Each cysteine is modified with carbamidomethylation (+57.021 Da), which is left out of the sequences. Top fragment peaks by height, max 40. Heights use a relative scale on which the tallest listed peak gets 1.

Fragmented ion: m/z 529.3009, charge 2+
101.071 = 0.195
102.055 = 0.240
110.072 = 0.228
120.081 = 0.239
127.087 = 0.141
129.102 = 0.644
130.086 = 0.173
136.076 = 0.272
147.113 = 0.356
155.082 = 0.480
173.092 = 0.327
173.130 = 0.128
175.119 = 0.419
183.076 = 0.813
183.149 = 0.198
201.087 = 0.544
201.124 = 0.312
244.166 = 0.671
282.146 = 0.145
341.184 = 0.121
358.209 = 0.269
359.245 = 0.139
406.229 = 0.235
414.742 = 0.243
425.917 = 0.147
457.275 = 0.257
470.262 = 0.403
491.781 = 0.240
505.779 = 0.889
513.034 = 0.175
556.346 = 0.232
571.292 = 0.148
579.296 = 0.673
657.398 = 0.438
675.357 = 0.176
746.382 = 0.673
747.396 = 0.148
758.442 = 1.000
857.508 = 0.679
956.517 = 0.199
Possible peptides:
1) [+42.0106]-SAVTTVVNPK (99%)
Molecular formula: C46H80N12O16 | Share of listed intensity explained: 52% | Source protein: Integrin beta-1 (ITGB1, P05556) | Observed mass: 1056.587 Da
What each peak is: 102.06 = a1, 129.10 = y1-H2O, 130.09 = y1-NH3, 147.11 = y1, 173.09 = a2, 173.13 = internal VT-CO, 183.08 = b2-H2O, 201.09 = b2, 201.12 = internal VT, 244.17 = y2, 282.15 = b3-H2O, 341.18 = y3-NH3, 358.21 = y3, 457.28 = y4, 556.35 = y5, 657.40 = y6, 758.44 = y7, 857.51 = y8

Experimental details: The specimen is from Homo sapiens. Protease for the digest: trypsin. Fragmentation used: HCD.